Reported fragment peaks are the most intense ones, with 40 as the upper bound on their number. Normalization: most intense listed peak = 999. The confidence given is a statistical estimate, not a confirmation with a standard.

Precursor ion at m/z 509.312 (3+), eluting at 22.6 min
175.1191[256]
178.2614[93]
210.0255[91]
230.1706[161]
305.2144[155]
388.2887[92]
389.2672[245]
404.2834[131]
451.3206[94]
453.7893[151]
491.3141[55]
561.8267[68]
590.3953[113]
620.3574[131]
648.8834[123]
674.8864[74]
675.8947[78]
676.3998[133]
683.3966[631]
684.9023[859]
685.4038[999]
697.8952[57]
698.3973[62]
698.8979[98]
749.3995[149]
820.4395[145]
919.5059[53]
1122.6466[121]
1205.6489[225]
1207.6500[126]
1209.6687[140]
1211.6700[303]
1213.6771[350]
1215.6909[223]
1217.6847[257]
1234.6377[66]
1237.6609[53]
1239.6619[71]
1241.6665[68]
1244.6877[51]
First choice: [TMTpro]-VSEEAVK[TMTpro]R
ID confidence: confident, 99%
Formula: C54[13C]14H118N14[15N]4O20 | Calculated mass: 1524.9121 Da | Bonds covered: 7 of 7 | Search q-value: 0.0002 | Taxon: Mus musculus
Peak annotations: 175.1191: y_1; 389.2672: y_4 2+; 453.7893: y_5 2+; 1122.6466: y_7; 561.8267: y_7 2+; 404.2834: b_1; 491.3141: b_2; 620.3574: b_3; 749.3995: b_4; 820.4395: b_5; 919.5059: b_6; 590.3953: y_2-NH3; 305.2144: intact tag

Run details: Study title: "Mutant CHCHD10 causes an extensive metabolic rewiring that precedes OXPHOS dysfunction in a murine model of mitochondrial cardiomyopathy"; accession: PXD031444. Organism: Mus musculus. Conditions of this sample: material: heart. Enzyme used for proteolysis: trypsin. Acquisition details: instrument Orbitrap Fusion Lumos, fragmentation HCD.